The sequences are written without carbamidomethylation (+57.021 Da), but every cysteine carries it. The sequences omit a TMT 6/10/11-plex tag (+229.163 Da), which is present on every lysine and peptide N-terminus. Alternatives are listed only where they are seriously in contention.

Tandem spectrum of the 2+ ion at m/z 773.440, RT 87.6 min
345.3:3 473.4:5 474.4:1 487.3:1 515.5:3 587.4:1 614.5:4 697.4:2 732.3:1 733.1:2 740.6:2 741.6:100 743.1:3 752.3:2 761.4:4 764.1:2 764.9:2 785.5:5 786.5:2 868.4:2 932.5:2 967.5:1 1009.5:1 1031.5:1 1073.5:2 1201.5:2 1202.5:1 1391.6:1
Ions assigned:
345.3	b1+
473.4	y2+
474.4	y2+ isotope
515.5	b3+
587.4	y3+
614.5	b4+
761.4	b5+
785.5	y5+
786.5	y5+ isotope
Proposed peptides:
1. DGIVM[Oxidation]PTNPK (very high, 99%)
PTMs: oxidation on M5 | Formula: C62[13C]8H118N14[15N]2O20S | Bond coverage: 6 of 9 | Protein match: Junctional adhesion molecule A (F11R, Q9Y624) | Species: Homo sapiens | Precursor neutral mass: 1544.865 Da | Stretches of unproven order: G2-I3, P6-T7, P9-K10

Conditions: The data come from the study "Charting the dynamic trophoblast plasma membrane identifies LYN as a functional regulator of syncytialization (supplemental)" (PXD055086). Sample species: Homo sapiens. The study maps how the plasma membrane proteome of placental cytotrophoblasts changes as they fuse into syncytiotrophoblast. It uses peroxidase-catalyzed proximity biotinylation, streptavidin enrichment and quantitative proteomics across differentiation. This supplemental deposit holds a single run. Recorded for this sample: extract: streptavidin enrichment of proximity-biotinylated plasma membrane proteins. The protease here was trypsin. For these measurements the instrument was Orbitrap Fusion Lumos and fragmentation was done by CID. Low-resolution MS/MS; allow 0.5 m/z on fragment masses.